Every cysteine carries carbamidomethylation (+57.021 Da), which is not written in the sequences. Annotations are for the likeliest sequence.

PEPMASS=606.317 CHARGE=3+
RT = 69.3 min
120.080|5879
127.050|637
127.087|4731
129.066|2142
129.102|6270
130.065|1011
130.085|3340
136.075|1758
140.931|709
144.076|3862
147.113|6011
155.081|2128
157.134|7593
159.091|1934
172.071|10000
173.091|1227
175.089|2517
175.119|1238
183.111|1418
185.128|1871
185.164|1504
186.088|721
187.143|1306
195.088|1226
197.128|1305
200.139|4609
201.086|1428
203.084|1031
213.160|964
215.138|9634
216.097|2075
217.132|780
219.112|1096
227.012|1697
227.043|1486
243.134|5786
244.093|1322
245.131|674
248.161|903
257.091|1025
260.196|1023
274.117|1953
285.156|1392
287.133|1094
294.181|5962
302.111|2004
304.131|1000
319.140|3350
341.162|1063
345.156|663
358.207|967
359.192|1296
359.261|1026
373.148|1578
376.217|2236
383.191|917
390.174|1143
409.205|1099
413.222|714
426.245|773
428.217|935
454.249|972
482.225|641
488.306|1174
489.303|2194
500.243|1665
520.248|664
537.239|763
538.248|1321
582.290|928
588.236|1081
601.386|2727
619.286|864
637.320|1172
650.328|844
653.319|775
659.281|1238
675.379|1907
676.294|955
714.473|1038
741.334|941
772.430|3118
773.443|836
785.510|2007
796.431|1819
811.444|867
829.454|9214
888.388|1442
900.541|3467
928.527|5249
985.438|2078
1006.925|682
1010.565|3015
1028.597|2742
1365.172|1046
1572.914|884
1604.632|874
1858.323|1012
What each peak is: 147.11 (y1 +K); 248.16 (y2 +T); 376.22 (y3 +Q); 489.30 (y4 +I); 675.38 (y5 +W); 772.43 (y6 +P); 829.45 (y7 +G); 928.53 (y8 +V); 172.07 (b1 +[Carbamyl]-Q); 319.14 (b2 +F); 390.17 (b3 +A); 676.29 (b6 +SQA); 129.10 (y1-H2O); 130.09 (y1-NH3); 358.21 (y3-H2O); 359.19 (y3-NH3); 811.44 (y7-H2O); 1010.57 (y9-NH3); 302.11 (b2-NH3); 373.15 (b3-NH3); 588.24 (b5-NH3); 659.28 (b6-NH3); 144.08 (a1); 285.16 (internal ANV); 287.13 (internal ASQ); 341.16 (internal GPW); 120.08 (imm(F)); 159.09 (imm(W))
ID: [Carbamyl]-QFASQANVVGPWIQTK 0.90
Calculated mass: 1815.9268 Da | Share of listed intensity explained: 41% | From protein: Alpha-actinin-4 (ACTN4, O43707) | Location: 653-668 | Species: Homo sapiens | Neutral mass: 1815.929 Da | Residues whose order the peaks leave open: S4-A6, N7-V8

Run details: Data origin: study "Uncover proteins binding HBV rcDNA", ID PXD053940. Sample organism: Homo sapiens. Host proteins taking part in repair of hepatitis B virus relaxed circular DNA into cccDNA were sought with an in vitro repair system. Streptavidin beads carrying biotinylated HBV rcDNA, or beads without rcDNA as control, were incubated with HepG2-NTCP-K7 cell extract, and the bound proteins were identified by mass spectrometry. Recorded for this sample: strain: HepG2-NTCP-K7; material: cell extract; time: 5 min; extract: streptavidin bead pull-down, urea elution. Digestion enzyme: trypsin. Fragmentation: HCD; instrument: Orbitrap Exploris 480.